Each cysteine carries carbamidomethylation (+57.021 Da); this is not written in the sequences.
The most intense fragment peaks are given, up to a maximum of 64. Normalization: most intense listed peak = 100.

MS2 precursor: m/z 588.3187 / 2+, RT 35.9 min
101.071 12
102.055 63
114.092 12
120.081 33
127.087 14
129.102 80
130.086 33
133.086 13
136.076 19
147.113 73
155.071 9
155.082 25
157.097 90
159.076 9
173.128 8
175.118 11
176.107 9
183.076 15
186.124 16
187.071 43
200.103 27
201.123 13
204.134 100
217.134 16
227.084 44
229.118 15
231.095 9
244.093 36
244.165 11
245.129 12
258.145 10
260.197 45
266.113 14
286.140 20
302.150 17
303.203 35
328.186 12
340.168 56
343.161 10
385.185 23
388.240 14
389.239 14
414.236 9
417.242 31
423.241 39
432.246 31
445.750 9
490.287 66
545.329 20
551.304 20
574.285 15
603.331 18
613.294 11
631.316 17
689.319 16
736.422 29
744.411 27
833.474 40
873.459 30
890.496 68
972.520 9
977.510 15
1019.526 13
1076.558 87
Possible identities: {"VGEGPFVTEIK": 0.99}
PTMs: none; Molecular formula: C54H86N12O17; Theoretical neutral mass: 1174.6234 Da; Mass error: -0.5 ppm; Intensity explained: 58%; Bonds covered: 9 of 10; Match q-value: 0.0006; Observed mass: 1174.623 Da
Identified fragments: [(102.055, "Imm-E"), (120.081, "Imm-F"), (127.087, "internal GP-CO"), (129.102, "a2"), (130.086, "y1-NH3"), (147.113, "y1"), (155.082, "internal GP"), (157.097, "b2"), (159.076, "internal GE-CO"), (173.128, "internal VT-CO"), (187.071, "internal GE"), (201.123, "internal VT"), (217.134, "internal PF-CO"), (231.095, "internal TE"), (244.093, "internal GEG"), (245.129, "internal PF"), (258.145, "a3"), (260.197, "y2"), (286.140, "b3"), (302.150, "internal GPF"), (343.161, "b4"), (389.239, "y3"), (417.242, "y7 2+"), (445.750, "y8 2+"), (490.287, "y4"), (574.285, "internal PFVTE"), (736.422, "y6"), (833.474, "y7"), (890.496, "y8"), (1076.558, "y10")]

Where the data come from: Digestion of the proteins employed trypsin. Measured on Q Exactive HF (HCD).